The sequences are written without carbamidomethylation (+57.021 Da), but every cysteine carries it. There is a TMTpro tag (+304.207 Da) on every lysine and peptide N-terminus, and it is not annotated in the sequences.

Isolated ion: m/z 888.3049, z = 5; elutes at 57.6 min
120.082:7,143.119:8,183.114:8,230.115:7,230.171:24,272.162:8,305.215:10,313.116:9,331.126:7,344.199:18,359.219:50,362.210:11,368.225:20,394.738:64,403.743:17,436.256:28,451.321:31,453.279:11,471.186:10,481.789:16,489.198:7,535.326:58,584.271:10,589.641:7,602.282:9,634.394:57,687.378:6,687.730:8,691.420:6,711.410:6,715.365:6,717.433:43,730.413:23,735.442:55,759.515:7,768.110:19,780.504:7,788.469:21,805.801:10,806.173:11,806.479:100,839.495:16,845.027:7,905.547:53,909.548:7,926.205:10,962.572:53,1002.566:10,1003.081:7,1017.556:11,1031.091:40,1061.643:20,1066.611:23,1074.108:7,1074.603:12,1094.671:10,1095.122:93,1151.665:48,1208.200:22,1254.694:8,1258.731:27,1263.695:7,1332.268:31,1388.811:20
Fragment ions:
mz,ion
451.32,y1
780.50,y5(2+)
845.03,y6(2+)
909.55,y7(2+)
1031.09,y10(2+)
687.73,y10(3+)
1066.61,y11(2+)
711.41,y11(3+)
1095.12,y12(2+)
730.41,y12(3+)
1151.67,y13(2+)
768.11,y13(3+)
1208.20,y14(2+)
805.80,y14(3+)
1258.73,y15(2+)
839.50,y15(3+)
1332.27,y16(2+)
1388.81,y17(2+)
926.21,y17(3+)
436.26,b1
535.33,b2
634.39,b3
735.44,b4
806.48,b5
905.55,b6
962.57,b7
1061.64,b8
717.43,b4-H2O
788.47,b5-H2O
230.12,internal QT
272.16,internal VTA
344.20,internal IFT-H2O
362.21,internal IFT
120.08,imm F
305.22,whole tag
Putative peptide: MVVTAVGVNSQTGIIFTLLGAGGEEEEKKDK
Estimated confidence: 90%
Theoretical neutral mass: 4436.4983 Da
Error: -2.3 ppm
Residues whose order the peaks leave open: N9-I14, G22-E24, E27-D30

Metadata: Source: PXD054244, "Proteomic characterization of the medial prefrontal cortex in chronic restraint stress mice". The biological source of the sample is Mus musculus. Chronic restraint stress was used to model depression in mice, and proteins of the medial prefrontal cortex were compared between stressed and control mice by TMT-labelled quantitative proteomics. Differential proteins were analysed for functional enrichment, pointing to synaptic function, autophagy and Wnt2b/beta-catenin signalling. Protease used: trypsin. Mass spectrometer used: Orbitrap Fusion Lumos.